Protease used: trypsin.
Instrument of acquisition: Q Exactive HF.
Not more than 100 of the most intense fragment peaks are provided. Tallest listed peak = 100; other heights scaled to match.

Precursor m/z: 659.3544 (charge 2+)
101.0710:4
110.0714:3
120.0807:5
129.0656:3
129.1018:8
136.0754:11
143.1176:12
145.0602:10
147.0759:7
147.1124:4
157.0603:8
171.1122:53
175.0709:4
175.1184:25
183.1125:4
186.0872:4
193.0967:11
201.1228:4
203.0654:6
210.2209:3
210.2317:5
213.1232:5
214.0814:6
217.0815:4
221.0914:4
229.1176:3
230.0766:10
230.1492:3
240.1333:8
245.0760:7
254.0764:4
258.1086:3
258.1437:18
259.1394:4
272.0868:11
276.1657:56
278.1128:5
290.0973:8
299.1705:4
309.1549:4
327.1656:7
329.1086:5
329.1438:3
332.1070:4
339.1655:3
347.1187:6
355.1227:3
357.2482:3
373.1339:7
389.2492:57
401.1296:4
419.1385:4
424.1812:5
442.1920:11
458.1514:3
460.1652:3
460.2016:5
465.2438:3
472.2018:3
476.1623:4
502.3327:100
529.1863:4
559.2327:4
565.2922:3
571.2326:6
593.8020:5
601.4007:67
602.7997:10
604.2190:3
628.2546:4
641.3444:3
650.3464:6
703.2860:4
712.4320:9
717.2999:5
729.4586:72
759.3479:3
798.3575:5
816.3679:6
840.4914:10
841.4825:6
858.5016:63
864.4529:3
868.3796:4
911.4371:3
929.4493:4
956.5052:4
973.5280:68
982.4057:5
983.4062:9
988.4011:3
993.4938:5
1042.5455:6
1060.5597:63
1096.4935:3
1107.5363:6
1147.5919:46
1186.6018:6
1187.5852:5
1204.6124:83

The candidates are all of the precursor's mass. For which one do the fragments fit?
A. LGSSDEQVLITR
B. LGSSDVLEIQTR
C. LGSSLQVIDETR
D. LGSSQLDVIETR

A. The counts of b and y ions that match are 18 for A, 11 for B, 9 for C and 9 for D.

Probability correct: 99%
Annotated peaks:
- y4, 502.3327
- y11, 1204.6124
- y6, 729.4586
- y8, 973.5280
- y5, 601.4007
- y7, 858.5016
- y9, 1060.5597
- y3, 389.2492
- y2, 276.1657
- b2, 171.1122
- y10, 1147.5919
- y1, 175.1184
- b3, 258.1437
- a2, 143.1176
- b5-H2O, 442.1920
- internal-SSD-H2O, 272.0868
- y7-H2O, 840.4914
- internal-GS, 145.0602
- y6-NH3, 712.4320
- b3-H2O, 240.1333
- internal-SS-H2O, 157.0603
- internal-SSD, 290.0973
- internal-DEQ, 373.1339
- b4-H2O, 327.1656
- internal-SS-CO, 147.0759
- internal-DE, 245.0760
- y11-H2O, 1186.6018
- internal-SD, 203.0654
- y7-NH3, 841.4825
- b8, 816.3679
- precursor-H2O^2, 650.3464
- b6-H2O, 571.2326
- b10, 1042.5455
- internal-GSSD, 347.1187
- b5, 460.2016
- y11-NH3, 1187.5852
- b7, 717.2999
- y11-H2O^2, 593.8020
- b8-H2O, 798.3575
- internal-SS, 175.0709
- y8-NH3, 956.5052
- y2-NH3, 259.1394
- b9, 929.4493
- internal-SDE, 332.1070
- internal-DE-CO, 217.0815
- imm Q, 101.0710
- internal-SSDE, 419.1385
- b9-H2O, 911.4371
- y10-H2O^2, 565.2922
- internal-DEQV, 472.2018
- internal-DEQ-H2O, 355.1227
- internal-SDEQ, 460.1652
- internal-EQ, 258.1086
- a3, 230.1492